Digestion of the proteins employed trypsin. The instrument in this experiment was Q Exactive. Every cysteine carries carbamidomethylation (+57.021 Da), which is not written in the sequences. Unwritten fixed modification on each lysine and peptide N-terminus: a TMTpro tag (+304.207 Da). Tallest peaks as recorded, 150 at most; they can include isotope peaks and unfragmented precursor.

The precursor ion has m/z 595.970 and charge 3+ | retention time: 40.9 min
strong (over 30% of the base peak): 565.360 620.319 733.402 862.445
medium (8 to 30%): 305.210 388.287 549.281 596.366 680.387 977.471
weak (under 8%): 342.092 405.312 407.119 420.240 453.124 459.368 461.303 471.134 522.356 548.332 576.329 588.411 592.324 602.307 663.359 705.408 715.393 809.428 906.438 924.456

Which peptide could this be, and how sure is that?
1. DEALEDEDNK (confidence 99%)

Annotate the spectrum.
620.32 b3 | 733.40 b4 | 862.45 b5 | 565.36 y2 | 680.39 y3 | 977.47 b6 | 549.28 b2 | 663.36 y3-NH3 | 705.41 a4 | 924.46 y5 | 420.24 b1 | 592.32 a3 | 809.43 y4 | 906.44 y5-H2O | 548.33 y2-NH3 | 715.39 b4-H2O | 602.31 b3-H2O

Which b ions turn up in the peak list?
b1, b2, b3, b4, b5 and b6.

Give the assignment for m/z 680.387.
At m/z 680.387 the ion is y3, which denotes the last 3 residues (DNK), charge 1+.

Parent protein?
Eukaryotic translation initiation factor 2 subunit 2 (EIF2S2, P20042), residues 143 to 152.